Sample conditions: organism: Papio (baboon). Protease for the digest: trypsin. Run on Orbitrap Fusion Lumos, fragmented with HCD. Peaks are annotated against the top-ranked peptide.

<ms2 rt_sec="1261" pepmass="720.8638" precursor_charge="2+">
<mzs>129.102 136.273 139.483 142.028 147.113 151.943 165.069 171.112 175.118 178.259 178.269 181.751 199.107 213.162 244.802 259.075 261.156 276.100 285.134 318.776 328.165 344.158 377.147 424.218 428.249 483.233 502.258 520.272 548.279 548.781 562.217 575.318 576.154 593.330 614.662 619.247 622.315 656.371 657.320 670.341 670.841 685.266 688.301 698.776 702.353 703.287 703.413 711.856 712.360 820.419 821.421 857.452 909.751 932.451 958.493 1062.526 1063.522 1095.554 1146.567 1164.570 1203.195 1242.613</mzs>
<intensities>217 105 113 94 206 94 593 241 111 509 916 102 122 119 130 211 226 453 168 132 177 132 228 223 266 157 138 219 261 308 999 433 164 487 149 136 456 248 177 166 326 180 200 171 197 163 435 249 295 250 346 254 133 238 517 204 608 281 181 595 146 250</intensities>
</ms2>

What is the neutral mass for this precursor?
The neutral mass is 1439.713 Da, from (m/z − 1.00728) × 2.

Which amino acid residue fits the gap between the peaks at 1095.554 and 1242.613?
That is a gap of 147.059, so it matches phenylalanine (F) (residue mass 147.068).

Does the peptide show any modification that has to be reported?
The answer is no.

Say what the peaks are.
y1	147.113
y5	520.272
y8	857.452
y9	958.493
y10	1095.554
y10++	548.279
y11	1242.613
y12++	670.341
b2	199.107
b4	483.233
y1-H2O	129.102
y5-H2O	502.258
b3-H2O	328.165
a2	171.112
prec-H2O++	711.856
y10++ isotope	548.781
prec-H2O++ isotope	712.360

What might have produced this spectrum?
TPFHTSLHQGTSK, firm

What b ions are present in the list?
b2 and b4.

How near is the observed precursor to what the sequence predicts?
Computed m/z 720.8651, giving -1.9 ppm error.

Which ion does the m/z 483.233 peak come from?
What appears at m/z 483.233 is b4, namely the first 4 residues (TPFH), charge 1+.

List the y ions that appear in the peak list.
y1, y5, y8, y9, y10, y11 and y12.